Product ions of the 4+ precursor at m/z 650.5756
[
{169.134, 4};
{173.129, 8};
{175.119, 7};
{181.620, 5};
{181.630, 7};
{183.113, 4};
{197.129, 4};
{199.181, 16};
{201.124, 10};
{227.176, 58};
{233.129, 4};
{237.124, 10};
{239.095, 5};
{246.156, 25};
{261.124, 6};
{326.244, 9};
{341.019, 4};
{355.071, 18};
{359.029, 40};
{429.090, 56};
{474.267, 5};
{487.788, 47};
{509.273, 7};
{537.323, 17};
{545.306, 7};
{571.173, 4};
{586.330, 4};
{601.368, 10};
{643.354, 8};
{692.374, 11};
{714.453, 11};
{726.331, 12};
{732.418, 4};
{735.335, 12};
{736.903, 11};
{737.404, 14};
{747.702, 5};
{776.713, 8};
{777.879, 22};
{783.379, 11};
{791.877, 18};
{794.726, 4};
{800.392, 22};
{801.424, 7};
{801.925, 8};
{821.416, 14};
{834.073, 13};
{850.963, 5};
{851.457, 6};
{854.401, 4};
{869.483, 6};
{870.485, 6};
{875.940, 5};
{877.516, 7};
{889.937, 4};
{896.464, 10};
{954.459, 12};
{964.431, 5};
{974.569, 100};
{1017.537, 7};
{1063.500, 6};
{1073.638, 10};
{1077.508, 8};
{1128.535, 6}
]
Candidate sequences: not identified

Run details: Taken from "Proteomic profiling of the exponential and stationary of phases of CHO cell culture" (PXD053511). The sample analysed here came from Cricetulus griseus. Conditions of this sample: strain: CHO-K1GS (non-antibody producing); material: cell pellet; medium: CD FortiCHO with 4 mM L-glutamine; treatment: cycloheximide before harvest; dose: 100 µg/ml for 5 min; time: 96 h (exponential phase). Proteins were subjected to digestion with trypsin. Acquisition details: instrument Orbitrap Eclipse, fragmentation HCD.